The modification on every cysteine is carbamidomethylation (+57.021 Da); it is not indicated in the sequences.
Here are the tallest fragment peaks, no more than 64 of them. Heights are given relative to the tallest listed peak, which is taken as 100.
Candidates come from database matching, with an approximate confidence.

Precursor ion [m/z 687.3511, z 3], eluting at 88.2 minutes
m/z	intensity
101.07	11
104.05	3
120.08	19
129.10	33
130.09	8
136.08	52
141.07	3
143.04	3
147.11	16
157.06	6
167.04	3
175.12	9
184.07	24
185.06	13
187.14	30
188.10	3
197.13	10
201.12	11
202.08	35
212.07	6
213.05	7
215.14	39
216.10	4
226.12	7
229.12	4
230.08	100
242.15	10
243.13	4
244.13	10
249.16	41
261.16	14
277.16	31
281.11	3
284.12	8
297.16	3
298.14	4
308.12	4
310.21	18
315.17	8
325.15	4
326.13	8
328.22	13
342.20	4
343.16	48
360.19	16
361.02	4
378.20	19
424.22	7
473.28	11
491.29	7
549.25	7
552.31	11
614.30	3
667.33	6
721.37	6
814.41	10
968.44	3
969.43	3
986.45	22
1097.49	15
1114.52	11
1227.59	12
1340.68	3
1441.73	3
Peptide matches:
#1 NDIYITLLQGDFDKYNK	0.99
PTMs: none
Molecular formula: C94H142N22O30
Calculated mass: 2059.0262 Da
Precursor mass error: +2.5 ppm
Share of listed intensity explained: 86%
From protein: Dedicator of cytokinesis protein 2 (DOCK2, Q92608)
Protein's organism: Homo sapiens
Measured neutral mass: 2059.031 Da
Assigned peaks: Imm-Q 101.07, Imm-F 120.08, y1-18 129.10, y1-17 130.09, Imm-Y 136.08, y1 147.11, int(IT-28) 187.14, int(IT-18) 197.13, int(DI-28) 201.12, a2 202.08, b2-18 212.07, b2-17 213.05, int(IT) 215.14, int(DI) 229.12, b2 230.08, int(LQ) 242.15, y2-17 244.13, int(IY-28) 249.16, y2 261.16, int(IY) 277.16, int(ITL-18) 310.21, a3 315.17, b3-18 325.15, b3-17 326.13, int(ITL) 328.22, b3 343.16, int(YIT-18) 360.19, int(YIT) 378.20, y3 424.22, int(IYIT) 491.29, y9-17^2 549.25, y4 552.31, y10^2 614.30, y5 667.33, y12^2 721.37, y6 814.41, y8-18 968.44, y8-17 969.43, y8 986.45, y9-17 1097.49, y9 1114.52, y10 1227.59, y11 1340.68, y12 1441.73

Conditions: Taxonomy: Homo sapiens. Proteins were subjected to digestion with trypsin. Fragmentation method: HCD.